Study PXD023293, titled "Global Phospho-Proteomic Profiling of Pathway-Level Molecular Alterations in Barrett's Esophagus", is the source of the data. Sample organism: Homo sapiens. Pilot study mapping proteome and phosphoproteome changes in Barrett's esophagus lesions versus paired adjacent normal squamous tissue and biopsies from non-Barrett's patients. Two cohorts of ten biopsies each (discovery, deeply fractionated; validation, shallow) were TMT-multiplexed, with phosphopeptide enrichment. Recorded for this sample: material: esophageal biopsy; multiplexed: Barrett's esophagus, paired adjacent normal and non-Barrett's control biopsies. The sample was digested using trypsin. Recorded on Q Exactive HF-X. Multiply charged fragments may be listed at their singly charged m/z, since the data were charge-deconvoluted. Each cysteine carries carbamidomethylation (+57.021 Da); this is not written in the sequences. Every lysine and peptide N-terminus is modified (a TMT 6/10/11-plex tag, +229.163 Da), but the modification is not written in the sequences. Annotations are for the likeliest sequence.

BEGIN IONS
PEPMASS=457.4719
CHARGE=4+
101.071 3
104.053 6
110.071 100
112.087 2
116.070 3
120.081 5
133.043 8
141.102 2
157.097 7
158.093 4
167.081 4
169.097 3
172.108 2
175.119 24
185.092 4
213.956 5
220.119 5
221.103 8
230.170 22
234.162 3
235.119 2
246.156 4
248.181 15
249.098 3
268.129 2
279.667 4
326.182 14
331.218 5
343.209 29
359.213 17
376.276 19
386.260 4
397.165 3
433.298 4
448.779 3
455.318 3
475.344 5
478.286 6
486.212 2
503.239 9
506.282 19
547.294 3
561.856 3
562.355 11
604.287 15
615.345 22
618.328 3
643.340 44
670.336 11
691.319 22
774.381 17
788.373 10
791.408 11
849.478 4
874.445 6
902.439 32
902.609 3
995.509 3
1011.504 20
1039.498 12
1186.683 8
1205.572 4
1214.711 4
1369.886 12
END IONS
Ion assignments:
m/z 101.071: immonium Q
m/z 104.053: immonium M
m/z 110.071: immonium H
m/z 112.087: immonium R-NH3
m/z 120.081: immonium F
m/z 133.043: immonium C(cam)
m/z 141.102: int PA-CO
m/z 157.097: int PS-CO
m/z 158.093: y1-NH3
m/z 167.081: int PS-H2O
m/z 169.097: int PA
m/z 172.108: y3 2+
m/z 175.119: y1
m/z 185.092: int PS
m/z 230.170: intact tag
m/z 235.119: int HP
m/z 246.156: y2
m/z 326.182: y3-NH3
m/z 331.218: a1
m/z 343.209: y3
m/z 359.213: b1
m/z 397.165: int HMQ
m/z 478.286: a2
m/z 486.212: y4-NH3
m/z 503.239: y4
m/z 506.282: b2
m/z 604.287: y5
m/z 615.345: a3
m/z 643.340: b3
m/z 691.319: y6
m/z 774.381: b4
m/z 788.373: y7
m/z 874.445: a5
m/z 902.439: b5
m/z 1011.504: a6
m/z 1039.498: b6
m/z 1205.572: b8-H2O
Putative peptide: EFHMQHPSTCPAR (prob. 99%)
PTMs: only the fixed ones; Monoisotopic mass: 1825.8555 Da; Precursor mass error: +1.6 ppm; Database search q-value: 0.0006; Source protein: Epithelial splicing regulatory protein 2 (ESRP2, Q9H6T0); Location: 164-176; Species: Homo sapiens; Observed mass: 1825.858 Da